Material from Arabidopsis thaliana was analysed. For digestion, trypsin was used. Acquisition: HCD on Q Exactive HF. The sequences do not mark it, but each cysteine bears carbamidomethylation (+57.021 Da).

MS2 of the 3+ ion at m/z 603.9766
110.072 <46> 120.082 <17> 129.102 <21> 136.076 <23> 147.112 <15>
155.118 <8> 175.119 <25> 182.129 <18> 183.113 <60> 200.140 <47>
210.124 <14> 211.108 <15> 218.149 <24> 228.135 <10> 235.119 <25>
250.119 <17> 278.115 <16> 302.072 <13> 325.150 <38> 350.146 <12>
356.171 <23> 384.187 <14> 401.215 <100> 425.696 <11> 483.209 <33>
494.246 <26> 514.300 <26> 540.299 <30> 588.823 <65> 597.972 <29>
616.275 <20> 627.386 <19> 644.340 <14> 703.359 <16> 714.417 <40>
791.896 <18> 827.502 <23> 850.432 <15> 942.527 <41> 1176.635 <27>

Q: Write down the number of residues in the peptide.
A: The peptide is 15 residues long.

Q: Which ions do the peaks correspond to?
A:
m/z 175.119: y1
m/z 401.215: y3
m/z 514.300: y4
m/z 627.386: y5
m/z 714.417: y6
m/z 827.502: y7
m/z 942.527: y8
m/z 540.299: y9^2+
m/z 1176.635: y10
m/z 588.823: y10^2+
m/z 791.896: y13^2+
m/z 228.135: b2
m/z 384.187: y3-NH3
m/z 644.340: y11-H2O^2+
m/z 210.124: b2-H2O
m/z 211.108: b2-NH3
m/z 325.150: b3-NH3
m/z 616.275: b5-H2O
m/z 425.696: b7-H2O^2+
m/z 483.209: b8-H2O^2+
m/z 200.140: a2
m/z 597.972: p-H2O^3+
m/z 235.119: internal-PH
m/z 250.119: internal-NY-CO
m/z 278.115: internal-NY
m/z 350.146: internal-PHD
m/z 110.072: imm(H)
m/z 136.076: imm(Y)

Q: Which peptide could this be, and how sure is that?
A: QVNYEPHDLSLIPER, 0.99

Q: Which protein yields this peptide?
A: non-specific serine/threonine protein kinase (AT9943_LOCUS21169, A0A7G2FDB0), residues 1080 to 1094 (other genes whose proteins hold it: 5).

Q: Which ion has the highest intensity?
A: m/z 401.215 = y3; the last 3 residues (PER), charge 1+.

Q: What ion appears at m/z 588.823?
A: That's y10^2+ at m/z 588.823, in other words the last 10 residues (PHDLSLIPER), charge 2+.